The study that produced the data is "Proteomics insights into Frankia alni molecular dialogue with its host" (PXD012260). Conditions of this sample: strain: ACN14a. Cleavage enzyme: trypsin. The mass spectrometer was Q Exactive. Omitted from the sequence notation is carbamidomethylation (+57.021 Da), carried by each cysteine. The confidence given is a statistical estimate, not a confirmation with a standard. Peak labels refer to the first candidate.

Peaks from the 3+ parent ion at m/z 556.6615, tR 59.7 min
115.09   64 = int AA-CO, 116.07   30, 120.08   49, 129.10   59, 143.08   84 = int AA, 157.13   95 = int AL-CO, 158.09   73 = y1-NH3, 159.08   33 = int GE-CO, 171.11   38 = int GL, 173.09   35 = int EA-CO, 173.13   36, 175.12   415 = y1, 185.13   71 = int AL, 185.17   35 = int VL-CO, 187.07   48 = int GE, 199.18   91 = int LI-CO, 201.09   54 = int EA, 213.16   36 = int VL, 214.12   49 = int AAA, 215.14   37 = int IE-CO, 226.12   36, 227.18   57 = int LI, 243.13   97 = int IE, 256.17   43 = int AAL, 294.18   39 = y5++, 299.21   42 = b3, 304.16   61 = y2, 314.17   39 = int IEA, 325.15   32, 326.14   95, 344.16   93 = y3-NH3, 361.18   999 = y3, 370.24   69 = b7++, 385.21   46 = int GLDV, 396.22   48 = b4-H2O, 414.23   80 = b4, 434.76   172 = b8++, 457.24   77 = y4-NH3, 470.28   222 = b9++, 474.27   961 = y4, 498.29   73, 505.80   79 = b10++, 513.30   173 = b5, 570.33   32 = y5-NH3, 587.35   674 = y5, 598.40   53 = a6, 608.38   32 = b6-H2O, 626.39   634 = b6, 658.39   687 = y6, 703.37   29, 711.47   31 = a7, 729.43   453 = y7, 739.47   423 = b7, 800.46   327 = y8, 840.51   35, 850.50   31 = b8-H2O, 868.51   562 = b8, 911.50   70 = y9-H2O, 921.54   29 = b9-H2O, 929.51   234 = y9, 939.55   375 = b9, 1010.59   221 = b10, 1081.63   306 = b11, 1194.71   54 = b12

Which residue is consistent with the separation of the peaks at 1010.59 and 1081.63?
The step is 71.04; alanine (A) has residue mass 71.04 and matches it.

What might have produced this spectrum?
KGLDVLIEAAALLGER (prob. 99%)

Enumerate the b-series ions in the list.
b3, b4, b5, b6, b7, b8, b9, b10, b11 and b12.

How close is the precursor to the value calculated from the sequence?
The expected m/z is 556.6612, making the error +0.5 ppm.